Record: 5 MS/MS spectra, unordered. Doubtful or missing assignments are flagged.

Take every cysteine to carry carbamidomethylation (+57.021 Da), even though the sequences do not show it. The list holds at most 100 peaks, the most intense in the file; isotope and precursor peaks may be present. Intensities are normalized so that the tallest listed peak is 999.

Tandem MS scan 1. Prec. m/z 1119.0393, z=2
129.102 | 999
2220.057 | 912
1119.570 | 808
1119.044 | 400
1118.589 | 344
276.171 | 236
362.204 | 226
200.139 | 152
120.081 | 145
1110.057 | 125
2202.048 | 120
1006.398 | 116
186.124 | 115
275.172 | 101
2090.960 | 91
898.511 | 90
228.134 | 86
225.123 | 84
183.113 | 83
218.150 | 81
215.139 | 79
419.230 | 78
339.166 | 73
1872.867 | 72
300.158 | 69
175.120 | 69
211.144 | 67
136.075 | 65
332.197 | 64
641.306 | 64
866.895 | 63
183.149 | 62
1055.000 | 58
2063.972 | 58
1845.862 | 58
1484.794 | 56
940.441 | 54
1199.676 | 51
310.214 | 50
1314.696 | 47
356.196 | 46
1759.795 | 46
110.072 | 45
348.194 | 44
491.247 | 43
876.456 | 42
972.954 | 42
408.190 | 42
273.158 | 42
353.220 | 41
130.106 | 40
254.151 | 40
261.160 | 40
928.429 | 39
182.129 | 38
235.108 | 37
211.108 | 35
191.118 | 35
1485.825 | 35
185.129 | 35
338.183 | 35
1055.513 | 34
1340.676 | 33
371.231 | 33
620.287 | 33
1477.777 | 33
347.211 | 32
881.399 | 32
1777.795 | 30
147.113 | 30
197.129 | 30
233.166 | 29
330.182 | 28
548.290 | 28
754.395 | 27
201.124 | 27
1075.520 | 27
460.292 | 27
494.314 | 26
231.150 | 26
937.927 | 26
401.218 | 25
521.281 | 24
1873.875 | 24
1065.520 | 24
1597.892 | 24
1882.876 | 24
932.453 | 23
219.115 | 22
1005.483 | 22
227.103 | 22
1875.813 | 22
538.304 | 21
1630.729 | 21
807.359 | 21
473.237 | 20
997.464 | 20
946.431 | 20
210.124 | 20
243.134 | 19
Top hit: no peptide assigned

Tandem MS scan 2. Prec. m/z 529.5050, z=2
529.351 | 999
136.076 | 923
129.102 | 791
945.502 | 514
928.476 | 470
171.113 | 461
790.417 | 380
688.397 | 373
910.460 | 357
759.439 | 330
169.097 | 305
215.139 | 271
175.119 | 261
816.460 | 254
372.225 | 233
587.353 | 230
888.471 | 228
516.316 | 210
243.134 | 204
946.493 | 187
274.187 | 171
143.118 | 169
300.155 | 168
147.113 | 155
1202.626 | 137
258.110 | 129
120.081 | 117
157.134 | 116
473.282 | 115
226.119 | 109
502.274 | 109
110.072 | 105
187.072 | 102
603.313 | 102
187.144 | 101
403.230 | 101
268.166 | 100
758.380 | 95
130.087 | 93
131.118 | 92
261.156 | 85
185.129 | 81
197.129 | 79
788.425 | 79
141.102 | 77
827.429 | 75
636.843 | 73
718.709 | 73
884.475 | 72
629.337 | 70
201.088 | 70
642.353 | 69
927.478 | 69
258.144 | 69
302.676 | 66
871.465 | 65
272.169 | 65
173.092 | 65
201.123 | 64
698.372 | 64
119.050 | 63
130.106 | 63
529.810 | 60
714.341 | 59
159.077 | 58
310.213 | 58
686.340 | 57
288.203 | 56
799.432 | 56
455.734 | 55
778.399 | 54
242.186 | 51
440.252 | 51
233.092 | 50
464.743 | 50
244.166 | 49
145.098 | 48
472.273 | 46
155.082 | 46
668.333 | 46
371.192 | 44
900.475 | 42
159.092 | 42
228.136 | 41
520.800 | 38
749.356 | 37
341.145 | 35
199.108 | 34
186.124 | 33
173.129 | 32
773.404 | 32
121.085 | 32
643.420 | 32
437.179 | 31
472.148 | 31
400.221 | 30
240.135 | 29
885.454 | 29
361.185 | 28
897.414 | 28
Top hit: no confident match

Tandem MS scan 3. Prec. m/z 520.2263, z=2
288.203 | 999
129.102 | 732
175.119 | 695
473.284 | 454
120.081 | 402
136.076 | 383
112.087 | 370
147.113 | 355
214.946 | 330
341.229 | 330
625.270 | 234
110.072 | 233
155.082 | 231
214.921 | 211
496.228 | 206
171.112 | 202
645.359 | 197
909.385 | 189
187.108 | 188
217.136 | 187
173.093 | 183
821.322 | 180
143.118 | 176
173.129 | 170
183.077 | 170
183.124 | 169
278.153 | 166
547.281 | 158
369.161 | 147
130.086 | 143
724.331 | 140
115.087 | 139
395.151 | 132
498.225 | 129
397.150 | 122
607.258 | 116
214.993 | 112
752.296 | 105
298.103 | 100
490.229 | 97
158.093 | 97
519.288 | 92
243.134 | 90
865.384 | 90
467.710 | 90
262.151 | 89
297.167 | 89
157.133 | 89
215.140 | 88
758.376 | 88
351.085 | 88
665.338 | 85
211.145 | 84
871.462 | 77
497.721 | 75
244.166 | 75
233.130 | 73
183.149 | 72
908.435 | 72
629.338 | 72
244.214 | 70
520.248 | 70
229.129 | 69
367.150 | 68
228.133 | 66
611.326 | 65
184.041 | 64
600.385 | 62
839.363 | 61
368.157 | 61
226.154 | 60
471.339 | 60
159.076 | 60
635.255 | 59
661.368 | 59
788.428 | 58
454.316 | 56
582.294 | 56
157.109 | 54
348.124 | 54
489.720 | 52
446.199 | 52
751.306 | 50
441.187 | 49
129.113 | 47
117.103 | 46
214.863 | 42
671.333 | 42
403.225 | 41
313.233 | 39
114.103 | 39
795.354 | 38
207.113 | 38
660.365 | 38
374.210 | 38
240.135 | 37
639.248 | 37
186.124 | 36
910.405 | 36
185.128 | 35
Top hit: EADVESMMK [fairly confident, 90%]
Calculated mass: 1038.4362 Da | Bond coverage: 7 of 8 | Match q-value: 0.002 | Protein: 3-oxoacyl-[acyl-carrier-protein] reductase (LOC100826298, I1IWW9) | Species: Brachypodium distachyon | Residues the ladder does not order: S6-M7
Fragment annotation: 129.102 [y1-H2O] | 130.086 [y1-NH3] | 147.113 [y1] | 173.093 [a2] | 183.077 [b2-H2O] | 278.153 [y2] | 298.103 [b3-H2O] | 496.228 [y4] | 607.258 [y5-H2O] | 625.270 [y5] | 724.331 [y6] | 839.363 [y7] | 910.405 [y8]

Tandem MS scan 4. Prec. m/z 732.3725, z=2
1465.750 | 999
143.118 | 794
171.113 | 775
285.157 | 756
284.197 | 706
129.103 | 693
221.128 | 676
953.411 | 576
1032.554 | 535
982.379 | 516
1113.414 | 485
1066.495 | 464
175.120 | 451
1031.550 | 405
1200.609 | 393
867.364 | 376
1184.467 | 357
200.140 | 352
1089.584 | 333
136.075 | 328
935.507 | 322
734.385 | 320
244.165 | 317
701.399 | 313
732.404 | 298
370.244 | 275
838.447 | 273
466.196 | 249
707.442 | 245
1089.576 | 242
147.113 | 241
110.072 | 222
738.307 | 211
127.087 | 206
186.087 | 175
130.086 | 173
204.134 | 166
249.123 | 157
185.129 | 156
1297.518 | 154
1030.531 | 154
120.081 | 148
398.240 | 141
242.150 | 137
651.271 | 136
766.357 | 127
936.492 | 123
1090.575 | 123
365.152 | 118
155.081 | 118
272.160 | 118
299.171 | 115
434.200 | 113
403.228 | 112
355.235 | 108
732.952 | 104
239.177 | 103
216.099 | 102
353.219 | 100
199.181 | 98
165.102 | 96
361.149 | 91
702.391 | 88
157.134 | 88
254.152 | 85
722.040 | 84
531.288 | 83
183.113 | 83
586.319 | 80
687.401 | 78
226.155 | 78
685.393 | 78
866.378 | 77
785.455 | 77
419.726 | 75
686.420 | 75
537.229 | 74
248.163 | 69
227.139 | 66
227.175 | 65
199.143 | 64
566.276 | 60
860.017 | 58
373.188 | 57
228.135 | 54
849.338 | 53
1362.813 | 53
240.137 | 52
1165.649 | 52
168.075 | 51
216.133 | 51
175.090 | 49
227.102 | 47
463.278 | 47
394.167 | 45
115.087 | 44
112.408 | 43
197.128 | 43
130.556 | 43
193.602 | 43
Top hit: VANILSGNYCQPK [fairly confident, 85%]
Calculated mass: 1462.7238 Da | Bond coverage: 7 of 12 | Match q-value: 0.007 | Protein: PsbP C-terminal domain-containing protein (LOC100845273, I1HSL2) | Species: Brachypodium distachyon | Residues the ladder does not order: V1-A2, G7-Q11
Fragment annotation: 129.103 [y1-H2O] | 130.086 [y1-NH3] | 136.075 [Y immonium] | 143.118 [a2] | 147.113 [y1] | 171.113 [b2] | 226.155 [y2-H2O] | 227.139 [y2-NH3] | 244.165 [y2] | 285.157 [b3] | 299.171 [int ANI] | 370.244 [a4] | 398.240 [b4] | 866.378 [y7] | 953.411 [y8] | 1066.495 [y9]

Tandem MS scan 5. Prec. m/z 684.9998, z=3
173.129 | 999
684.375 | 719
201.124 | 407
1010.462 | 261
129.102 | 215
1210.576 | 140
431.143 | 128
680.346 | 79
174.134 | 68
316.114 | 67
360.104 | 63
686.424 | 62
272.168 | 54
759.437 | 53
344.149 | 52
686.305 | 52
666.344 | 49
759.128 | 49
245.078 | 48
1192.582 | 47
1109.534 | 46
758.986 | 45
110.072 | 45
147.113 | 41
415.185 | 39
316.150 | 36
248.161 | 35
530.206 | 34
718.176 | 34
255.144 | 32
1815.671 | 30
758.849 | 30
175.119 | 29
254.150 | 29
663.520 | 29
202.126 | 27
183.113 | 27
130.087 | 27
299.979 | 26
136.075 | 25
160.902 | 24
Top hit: unidentified

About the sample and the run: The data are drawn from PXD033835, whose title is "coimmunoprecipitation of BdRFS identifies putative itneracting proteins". Source species: Brachypodium distachyon. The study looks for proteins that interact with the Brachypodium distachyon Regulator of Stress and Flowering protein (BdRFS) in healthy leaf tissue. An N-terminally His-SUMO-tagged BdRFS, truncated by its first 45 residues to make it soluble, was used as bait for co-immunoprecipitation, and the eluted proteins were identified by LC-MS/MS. Proteins were proteolysed with trypsin. Instrument of acquisition: Q Exactive HF. Peaks come from MaxQuant's processed lists, in which most multiply charged fragments are given as 1+.